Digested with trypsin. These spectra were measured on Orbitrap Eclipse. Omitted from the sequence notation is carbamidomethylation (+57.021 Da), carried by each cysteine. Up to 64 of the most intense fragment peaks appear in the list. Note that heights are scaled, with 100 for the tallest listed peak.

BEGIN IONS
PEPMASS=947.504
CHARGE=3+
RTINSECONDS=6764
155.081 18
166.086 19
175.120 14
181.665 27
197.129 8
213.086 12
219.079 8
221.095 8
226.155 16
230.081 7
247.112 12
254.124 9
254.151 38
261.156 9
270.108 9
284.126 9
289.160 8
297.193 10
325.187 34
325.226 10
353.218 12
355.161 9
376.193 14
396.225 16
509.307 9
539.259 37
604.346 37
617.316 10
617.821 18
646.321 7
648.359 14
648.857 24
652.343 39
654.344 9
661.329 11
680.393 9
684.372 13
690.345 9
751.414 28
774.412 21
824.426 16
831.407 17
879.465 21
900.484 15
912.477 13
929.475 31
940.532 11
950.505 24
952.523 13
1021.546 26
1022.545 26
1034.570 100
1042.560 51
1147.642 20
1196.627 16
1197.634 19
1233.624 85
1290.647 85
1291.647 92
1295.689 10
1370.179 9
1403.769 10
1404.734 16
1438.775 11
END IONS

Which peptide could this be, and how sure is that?
GPVVFGDSAVLPGVAALGPDAAQVIYSNR
Probability correct: 0.99
Other possibilities: n/a

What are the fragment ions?
y12+i (1291.647), y11 (1233.624), y12 (1290.647), b11 (1042.560), y5 (652.343), b3 (254.151), y4 (539.259), int PGVA (325.187), b10 (929.475), y6 (751.414), y9 (1021.546), y9+i (1022.545), y8 (950.505), y7 (879.465), b13+i (1197.634), b2 (155.081), a3 (226.155), int PGVAA (396.225), b13 (1196.627), y1 (175.120), y3 (376.193), b4 (353.218), int PD (213.086), y11^2 (617.316), a4 (325.226), b14 (1295.689), int PDA (284.126), int PDAA (355.161), int GPD (270.108), int PGVAAL (509.307), int PV (197.129), y2 (289.160)

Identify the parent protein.
Putative cytochrome P450 136 (cyp136, P9WPM7), residues 88 to 116.

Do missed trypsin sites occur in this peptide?
No missed sites.

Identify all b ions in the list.
b2, b3, b4, b10, b11, b13 and b14.

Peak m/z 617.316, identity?
At m/z 617.316: y11^2, corresponding to the last 11 residues (PDAAQVIYSNR), charge 2+.